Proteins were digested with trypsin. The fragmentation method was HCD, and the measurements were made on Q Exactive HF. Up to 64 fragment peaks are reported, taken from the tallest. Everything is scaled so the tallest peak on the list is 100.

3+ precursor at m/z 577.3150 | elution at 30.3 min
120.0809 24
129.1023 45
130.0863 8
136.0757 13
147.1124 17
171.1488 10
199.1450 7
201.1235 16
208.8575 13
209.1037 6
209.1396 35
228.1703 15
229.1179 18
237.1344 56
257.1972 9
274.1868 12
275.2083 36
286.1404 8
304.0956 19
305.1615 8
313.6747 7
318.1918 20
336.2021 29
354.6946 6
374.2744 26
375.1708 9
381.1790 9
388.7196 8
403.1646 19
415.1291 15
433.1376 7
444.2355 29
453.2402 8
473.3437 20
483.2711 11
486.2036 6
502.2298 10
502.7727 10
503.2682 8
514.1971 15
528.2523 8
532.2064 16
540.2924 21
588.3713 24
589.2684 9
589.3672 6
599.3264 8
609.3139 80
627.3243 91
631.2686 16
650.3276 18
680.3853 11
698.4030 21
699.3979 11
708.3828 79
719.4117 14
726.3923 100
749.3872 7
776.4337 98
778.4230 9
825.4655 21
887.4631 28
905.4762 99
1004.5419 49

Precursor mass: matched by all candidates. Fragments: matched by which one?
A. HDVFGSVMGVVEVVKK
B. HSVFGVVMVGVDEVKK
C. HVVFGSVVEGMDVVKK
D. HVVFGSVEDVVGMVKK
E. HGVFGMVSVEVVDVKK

C.

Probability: 99%
Assigned peaks: b7 at 726.3923 | y8 at 905.4762 | y7 at 776.4337 | b6 at 627.3243 | b6-H2O at 609.3139 | b7-H2O at 708.3828 | b2 at 237.1344 | y9 at 1004.5419 | y1-H2O at 129.1023 | y2 at 275.2083 | a2 at 209.1396 | b3 at 336.2021 | y8-H2O(2+) at 444.2355 | y8-H2O at 887.4631 | y3 at 374.2744 | y5 at 588.3713 | Imm-F at 120.0809 | b8 at 825.4655 | b5 at 540.2924 | y4 at 473.3437 | b3-H2O at 318.1918 | GMD internal at 304.0956 | GMDV internal at 403.1646 | VE internal at 229.1179 | y1 at 147.1124 | VE-CO internal at 201.1235 | VK internal at 228.1703 | y6 at 719.4117 | b4 at 483.2711 | y9(2+) at 502.7727 | VV-CO internal at 171.1488 | y2-H2O at 257.1972 | b6-H2O(2+) at 305.1615 | a6 at 599.3264 | y7(2+) at 388.7196 | VEG internal at 286.1404 | y8(2+) at 453.2402 | y1-NH3 at 130.0863 | EGMD internal at 433.1376 | VV internal at 199.1450 | b7-H2O(2+) at 354.6946